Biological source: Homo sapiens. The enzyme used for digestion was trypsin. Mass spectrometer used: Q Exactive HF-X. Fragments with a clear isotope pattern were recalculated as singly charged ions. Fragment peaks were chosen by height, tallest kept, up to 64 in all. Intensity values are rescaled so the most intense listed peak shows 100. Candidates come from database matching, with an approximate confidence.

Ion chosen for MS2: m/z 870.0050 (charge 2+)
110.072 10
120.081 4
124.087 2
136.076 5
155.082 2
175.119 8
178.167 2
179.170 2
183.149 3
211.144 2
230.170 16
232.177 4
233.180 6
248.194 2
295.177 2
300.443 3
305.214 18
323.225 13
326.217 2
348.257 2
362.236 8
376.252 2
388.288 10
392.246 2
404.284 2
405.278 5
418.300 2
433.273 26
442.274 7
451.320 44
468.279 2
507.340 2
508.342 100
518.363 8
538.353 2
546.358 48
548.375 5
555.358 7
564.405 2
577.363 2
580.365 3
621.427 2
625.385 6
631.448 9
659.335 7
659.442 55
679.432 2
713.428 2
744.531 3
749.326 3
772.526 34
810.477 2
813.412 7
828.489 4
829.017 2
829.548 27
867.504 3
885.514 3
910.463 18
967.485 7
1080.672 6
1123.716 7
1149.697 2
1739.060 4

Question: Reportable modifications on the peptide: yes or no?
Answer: Yes, record a TMTpro tag on the N-terminus, trioxidation on C10 and a TMTpro tag on K12.

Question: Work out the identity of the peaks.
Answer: 451.32 [y1 +K(+304.21)], 508.34 [y2 +G], 659.34 [y3 +C(+47.98)], 813.41 [y5 +PG], 910.46 [y6 +P], 967.49 [y7 +G], 362.24 [b1 +(+304.21)-G], 433.27 [b2 +A], 546.36 [b3 +L], 659.44 [b4 +L], 772.53 [b5 +L], 829.55 [b6 +G], 1080.67 [b9 +PPG], 405.28 [a2], 518.36 [a3], 631.45 [a4], 744.53 [a5], 155.08 [int GP], 305.21 [whole tag]

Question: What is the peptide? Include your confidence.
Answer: (+304.21)-GALLLGPPGC(+47.98)GK(+304.21)
Match probability: 90%

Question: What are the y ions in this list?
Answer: y1, y2, y3, y5, y6 and y7.

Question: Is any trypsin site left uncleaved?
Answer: None present.

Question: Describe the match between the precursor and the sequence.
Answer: The computed m/z is 870.0045; the error is therefore +0.6 ppm.

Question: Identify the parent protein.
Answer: Mitochondrial inner membrane m-AAA protease component paraplegin (SPG7, Q9UQ90), residues 344 to 355.